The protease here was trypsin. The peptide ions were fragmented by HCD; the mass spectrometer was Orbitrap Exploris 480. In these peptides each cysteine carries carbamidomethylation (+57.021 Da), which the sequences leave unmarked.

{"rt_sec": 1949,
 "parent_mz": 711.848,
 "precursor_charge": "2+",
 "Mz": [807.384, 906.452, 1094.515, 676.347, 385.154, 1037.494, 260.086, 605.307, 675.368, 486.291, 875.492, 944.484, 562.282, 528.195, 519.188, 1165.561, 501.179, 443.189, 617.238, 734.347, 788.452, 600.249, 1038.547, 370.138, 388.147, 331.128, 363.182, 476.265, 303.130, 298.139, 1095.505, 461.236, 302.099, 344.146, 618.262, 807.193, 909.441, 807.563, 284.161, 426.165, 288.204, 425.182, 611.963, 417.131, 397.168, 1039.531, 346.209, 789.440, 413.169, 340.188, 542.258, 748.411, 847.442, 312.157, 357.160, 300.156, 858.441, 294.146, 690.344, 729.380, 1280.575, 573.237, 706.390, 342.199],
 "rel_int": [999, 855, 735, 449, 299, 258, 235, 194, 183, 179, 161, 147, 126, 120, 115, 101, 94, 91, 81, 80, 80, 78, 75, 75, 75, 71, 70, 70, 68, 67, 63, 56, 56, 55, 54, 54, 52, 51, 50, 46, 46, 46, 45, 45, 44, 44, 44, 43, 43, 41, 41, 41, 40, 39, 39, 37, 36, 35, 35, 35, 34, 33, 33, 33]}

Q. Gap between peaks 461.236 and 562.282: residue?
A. Gap of 101.046 observed, consistent with residue mass 101.048 for threonine (T).

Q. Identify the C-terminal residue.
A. K, lysine.

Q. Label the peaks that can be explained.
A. 346.209 [y3] | 461.236 [y4] | 562.282 [y5] | 675.368 [y6] | 788.452 [y7] | 875.492 [y8] | 1038.547 [y9] | 385.154 [b3] | 617.238 [b5-H2O] | 357.160 [a3]

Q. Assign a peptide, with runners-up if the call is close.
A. (-17.03)-QLCYSILTDAQK
Match confidence: 99%
Competing matches: none
Looks chimeric with: GSDAGMVMAELMGR (2+), giving 260.086 [b3] | 331.128 [b4] | 363.182 [y3] | 388.147 [b5] | 476.265 [y4] | 519.188 [b6] | 605.307 [y5] | 676.347 [y6] | 807.384 [y7] | 906.452 [y8] | 1037.494 [y9] | 1094.515 [y10] | 1165.561 [y11] | 1280.575 [y12]